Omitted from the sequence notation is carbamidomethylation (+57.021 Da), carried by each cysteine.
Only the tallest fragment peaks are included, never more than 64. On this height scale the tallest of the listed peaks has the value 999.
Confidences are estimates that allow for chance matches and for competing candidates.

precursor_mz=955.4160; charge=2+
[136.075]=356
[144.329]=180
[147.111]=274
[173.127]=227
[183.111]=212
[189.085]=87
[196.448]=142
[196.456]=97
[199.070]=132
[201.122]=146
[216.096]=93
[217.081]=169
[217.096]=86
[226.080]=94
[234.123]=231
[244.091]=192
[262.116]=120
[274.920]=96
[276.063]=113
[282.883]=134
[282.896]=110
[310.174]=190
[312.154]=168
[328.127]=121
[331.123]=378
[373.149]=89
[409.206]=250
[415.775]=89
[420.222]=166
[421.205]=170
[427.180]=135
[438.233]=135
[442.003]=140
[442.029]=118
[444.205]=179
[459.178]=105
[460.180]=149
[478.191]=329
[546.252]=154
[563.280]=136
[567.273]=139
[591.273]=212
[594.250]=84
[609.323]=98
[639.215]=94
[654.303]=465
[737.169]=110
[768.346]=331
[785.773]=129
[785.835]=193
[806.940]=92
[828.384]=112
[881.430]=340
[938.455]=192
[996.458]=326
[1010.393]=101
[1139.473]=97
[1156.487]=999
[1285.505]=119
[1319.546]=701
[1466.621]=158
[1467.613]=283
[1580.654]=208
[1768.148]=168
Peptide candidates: {"ISENFYCDLNSEQYK": "near certain, 99%"}
Mods: only the fixed ones; Molecular formula: C83H120N20O30S; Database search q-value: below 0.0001; Protein: Dedicator of cytokinesis 8 (DOCK8, A0A671TUV6); Residues: 263-277; Precursor neutral mass: 1908.817 Da; Residues whose order the peaks leave open: I1-S2
Assigned peaks: y1 at 147.11, y2 at 310.17, y3 at 438.23, y4 at 567.27, y5 at 654.30, y6 at 768.35, y7 at 881.43, y8 at 996.46, y9 at 1156.49, y10 at 1319.55, y11 at 1466.62, y12 at 1580.65, b2 at 201.12, b4 at 444.21, b5 at 591.27, y3-H2O at 420.22, y3-NH3 at 421.21, b2-H2O at 183.11, b3-H2O at 312.15, b4-NH3 at 427.18, a2 at 173.13, a5 at 563.28, internal SE-CO at 189.09, internal SE-H2O at 199.07, internal EN-CO at 216.10, internal SE at 217.08, internal EN-H2O at 226.08, internal NF-CO at 234.12, internal EN at 244.09, internal NF at 262.12, internal CD at 276.06, internal SEN at 331.12, internal NSEQ at 459.18, internal SENF at 478.19, imm Y at 136.08

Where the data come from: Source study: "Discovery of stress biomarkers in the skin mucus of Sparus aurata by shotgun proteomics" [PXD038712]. The sample was taken from Sparus aurata. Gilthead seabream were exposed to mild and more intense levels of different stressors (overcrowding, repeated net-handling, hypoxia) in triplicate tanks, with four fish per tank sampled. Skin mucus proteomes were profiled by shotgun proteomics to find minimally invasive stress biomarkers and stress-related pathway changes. Recorded for this sample: material: skin mucus; treatment: repeated net-handling. The digestion used trypsin. The instrument in this experiment was Q Exactive.